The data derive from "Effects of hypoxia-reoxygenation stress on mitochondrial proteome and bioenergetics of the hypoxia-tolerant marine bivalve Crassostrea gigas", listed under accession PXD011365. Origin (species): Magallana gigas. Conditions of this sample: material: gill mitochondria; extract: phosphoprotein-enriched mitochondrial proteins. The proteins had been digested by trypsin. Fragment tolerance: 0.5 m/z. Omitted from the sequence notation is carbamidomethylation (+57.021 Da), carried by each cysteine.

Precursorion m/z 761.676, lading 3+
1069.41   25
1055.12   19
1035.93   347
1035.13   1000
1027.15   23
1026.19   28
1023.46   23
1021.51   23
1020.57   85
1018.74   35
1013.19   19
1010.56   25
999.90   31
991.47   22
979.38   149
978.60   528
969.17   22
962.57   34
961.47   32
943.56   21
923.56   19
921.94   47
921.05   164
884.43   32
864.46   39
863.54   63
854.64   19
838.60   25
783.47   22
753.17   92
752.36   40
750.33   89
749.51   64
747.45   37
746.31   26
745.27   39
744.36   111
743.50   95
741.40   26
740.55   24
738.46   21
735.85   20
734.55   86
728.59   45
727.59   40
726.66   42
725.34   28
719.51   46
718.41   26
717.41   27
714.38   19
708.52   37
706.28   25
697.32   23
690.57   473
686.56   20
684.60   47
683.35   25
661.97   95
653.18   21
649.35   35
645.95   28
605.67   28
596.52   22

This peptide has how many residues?
The peptide is 18 residues long.

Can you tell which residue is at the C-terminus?
The residue is arginine (R).

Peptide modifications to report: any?
Modifications to report: none.

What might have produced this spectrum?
{"TLLDDCQFVCIAQEDYHR": "99%"}

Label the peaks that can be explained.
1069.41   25 [unassigned]
1055.12   19 [unassigned]
1035.93   347 [unassigned]
1035.13   1000 [y16(2+)]
1027.15   23 [unassigned]
1026.19   28 [unassigned]
1023.46   23 [unassigned]
1021.51   23 [unassigned]
1020.57   85 [unassigned]
1018.74   35 [unassigned]
1013.19   19 [unassigned]
1010.56   25 [unassigned]
999.90   31 [unassigned]
991.47   22 [unassigned]
979.38   149 [unassigned]
978.60   528 [y15(2+)]
969.17   22 [unassigned]
962.57   34 [unassigned]
961.47   32 [unassigned]
943.56   21 [unassigned]
923.56   19 [unassigned]
921.94   47 [unassigned]
921.05   164 [y14(2+)]
884.43   32 [unassigned]
864.46   39 [unassigned]
863.54   63 [unassigned]
854.64   19 [unassigned]
838.60   25 [unassigned]
783.47   22 [unassigned]
753.17   92 [unassigned]
752.36   40 [unassigned]
750.33   89 [unassigned]
749.51   64 [unassigned]
747.45   37 [unassigned]
746.31   26 [unassigned]
745.27   39 [unassigned]
744.36   111 [unassigned]
743.50   95 [unassigned]
741.40   26 [unassigned]
740.55   24 [unassigned]
738.46   21 [unassigned]
735.85   20 [unassigned]
734.55   86 [unassigned]
728.59   45 [unassigned]
727.59   40 [unassigned]
726.66   42 [unassigned]
725.34   28 [unassigned]
719.51   46 [unassigned]
718.41   26 [unassigned]
717.41   27 [unassigned]
714.38   19 [unassigned]
708.52   37 [unassigned]
706.28   25 [unassigned]
697.32   23 [unassigned]
690.57   473 [y16(3+)]
686.56   20 [unassigned]
684.60   47 [unassigned]
683.35   25 [unassigned]
661.97   95 [unassigned]
653.18   21 [unassigned]
649.35   35 [unassigned]
645.95   28 [unassigned]
605.67   28 [unassigned]
596.52   22 [unassigned]

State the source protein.
Rap guanine nucleotide exchange factor 2 (A0A8W8MXJ8), residues 475 to 492 (not unique: other genes encoding it, 2).